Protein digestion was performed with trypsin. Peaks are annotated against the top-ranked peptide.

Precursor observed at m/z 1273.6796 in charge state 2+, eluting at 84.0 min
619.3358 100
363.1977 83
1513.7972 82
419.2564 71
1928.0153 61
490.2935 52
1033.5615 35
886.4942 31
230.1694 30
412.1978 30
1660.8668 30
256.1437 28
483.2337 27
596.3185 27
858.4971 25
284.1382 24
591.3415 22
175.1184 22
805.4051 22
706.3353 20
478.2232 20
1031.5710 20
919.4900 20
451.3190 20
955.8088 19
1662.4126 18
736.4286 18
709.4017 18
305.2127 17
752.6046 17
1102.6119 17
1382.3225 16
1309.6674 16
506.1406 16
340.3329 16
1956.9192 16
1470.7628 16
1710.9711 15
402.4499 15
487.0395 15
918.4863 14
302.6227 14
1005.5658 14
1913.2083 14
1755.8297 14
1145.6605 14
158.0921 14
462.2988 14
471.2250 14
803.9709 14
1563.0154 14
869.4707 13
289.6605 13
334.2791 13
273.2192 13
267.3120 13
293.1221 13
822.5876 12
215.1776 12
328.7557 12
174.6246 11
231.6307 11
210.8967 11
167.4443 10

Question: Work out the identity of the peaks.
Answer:
619.3358,b3
363.1977,y3
1513.7972,y13
419.2564,b1
1928.0153,y17
490.2935,b2
1033.5615,b7
886.4942,b6
412.1978,PWQ internal
1660.8668,y14
256.1437,PW-CO internal
483.2337,PWQA internal
596.3185,PWQAL internal
858.4971,a6
284.1382,PW internal
591.3415,a3
175.1184,y1
805.4051,y7
706.3353,y6
478.2232,y4
1031.5710,y9
709.4017,PWQALI internal
305.2127,intact tag
1102.6119,y10
918.4863,y8
1005.5658,a7
158.0921,y1-NH3
462.2988,a2
869.4707,b6-NH3

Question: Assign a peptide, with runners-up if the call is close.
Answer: (tmtpro)-NAEPGLFPWQALIVVEDTSR [99%]

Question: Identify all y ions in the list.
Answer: y1, y3, y4, y6, y7, y8, y9, y10, y13, y14 and y17.